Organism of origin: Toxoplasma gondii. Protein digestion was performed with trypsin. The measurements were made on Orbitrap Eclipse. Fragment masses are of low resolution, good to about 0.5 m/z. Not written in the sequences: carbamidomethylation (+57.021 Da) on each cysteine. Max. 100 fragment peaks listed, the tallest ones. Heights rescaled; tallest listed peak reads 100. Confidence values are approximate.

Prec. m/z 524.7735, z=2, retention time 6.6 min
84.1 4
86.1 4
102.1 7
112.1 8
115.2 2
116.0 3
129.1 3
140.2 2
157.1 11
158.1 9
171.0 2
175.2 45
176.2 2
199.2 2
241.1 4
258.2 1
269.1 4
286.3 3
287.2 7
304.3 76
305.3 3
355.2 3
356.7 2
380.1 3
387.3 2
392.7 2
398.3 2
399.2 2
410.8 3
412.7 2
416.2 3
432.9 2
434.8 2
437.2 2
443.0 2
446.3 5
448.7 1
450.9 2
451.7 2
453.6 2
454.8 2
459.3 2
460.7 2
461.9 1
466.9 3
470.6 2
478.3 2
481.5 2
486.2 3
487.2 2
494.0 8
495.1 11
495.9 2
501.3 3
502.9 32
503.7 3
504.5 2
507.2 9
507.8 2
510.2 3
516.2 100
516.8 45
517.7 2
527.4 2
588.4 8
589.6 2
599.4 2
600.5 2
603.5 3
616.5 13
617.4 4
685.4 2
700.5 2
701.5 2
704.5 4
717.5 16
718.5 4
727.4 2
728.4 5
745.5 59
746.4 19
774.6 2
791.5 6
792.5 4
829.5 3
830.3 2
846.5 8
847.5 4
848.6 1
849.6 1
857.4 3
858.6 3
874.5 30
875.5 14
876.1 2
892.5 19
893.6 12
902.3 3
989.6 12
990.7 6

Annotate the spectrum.
y(1)+ +R	175.2
y(2)+ +E	304.3
y(5)+ +GLE	603.5
y(6)+ +T	704.5
y(7)+ +S	791.5
y(8)+ +T	892.5
b(4)+	446.3
b(6)+ +GL	616.5
b(7)+ +E	745.5
b(8)+ +E	874.5
y(2)-H2O+	286.3
y(2)-NH3+	287.2
y(3)-NH3+	416.2
b(5)-NH3+	486.2
b(6)-NH3+	599.4
b(7)-NH3+	728.4
b(8)-NH3+	857.4
a(1)+	129.1
a(6)+	588.4
a(7)+	717.5
a(8)+	846.5
p-H2O++	516.2
imm. L/I	86.1
b(6)+ M+1	617.4
b(7)+ M+1	746.4
y(8)+ M+1	893.6

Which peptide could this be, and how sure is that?
  RTSTGLEER, 99%

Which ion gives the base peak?
m/z 516.2 is labelled p-H2O++, which refers to the whole peptide after loss of water.